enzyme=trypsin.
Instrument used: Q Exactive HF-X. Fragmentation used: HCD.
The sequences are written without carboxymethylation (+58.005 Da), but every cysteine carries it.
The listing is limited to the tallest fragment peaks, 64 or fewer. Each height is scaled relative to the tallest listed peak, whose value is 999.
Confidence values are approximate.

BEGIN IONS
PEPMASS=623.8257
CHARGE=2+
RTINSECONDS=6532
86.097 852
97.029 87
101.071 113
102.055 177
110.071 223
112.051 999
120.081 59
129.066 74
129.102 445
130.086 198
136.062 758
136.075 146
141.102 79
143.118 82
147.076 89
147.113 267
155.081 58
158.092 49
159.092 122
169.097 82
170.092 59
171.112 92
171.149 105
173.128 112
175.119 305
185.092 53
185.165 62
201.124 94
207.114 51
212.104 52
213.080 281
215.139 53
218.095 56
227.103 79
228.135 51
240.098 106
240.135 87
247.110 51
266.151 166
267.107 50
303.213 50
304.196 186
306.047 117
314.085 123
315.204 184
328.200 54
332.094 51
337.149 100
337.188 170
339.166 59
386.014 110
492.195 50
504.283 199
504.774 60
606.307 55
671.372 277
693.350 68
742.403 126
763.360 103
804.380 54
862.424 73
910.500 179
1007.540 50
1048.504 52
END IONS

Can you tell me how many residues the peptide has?
It contains 13 residues.

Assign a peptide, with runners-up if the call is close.
[-17.0265]-QQPPAAPTSAPAK
ID confidence: 99%
Also possible: none

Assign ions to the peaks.
- 101.07: immonium Q
- 129.10: y1-H2O
- 130.09: y1-NH3
- 147.11: y1
- 201.12: y2-NH3
- 212.10: a2
- 240.10: b2
- 315.20: y3
- 337.15: b3
- 504.28: y11++
- 671.37: y7
- 742.40: y8
- 910.50: y10
- 1007.54: y11

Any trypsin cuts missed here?
Missed sites: 0.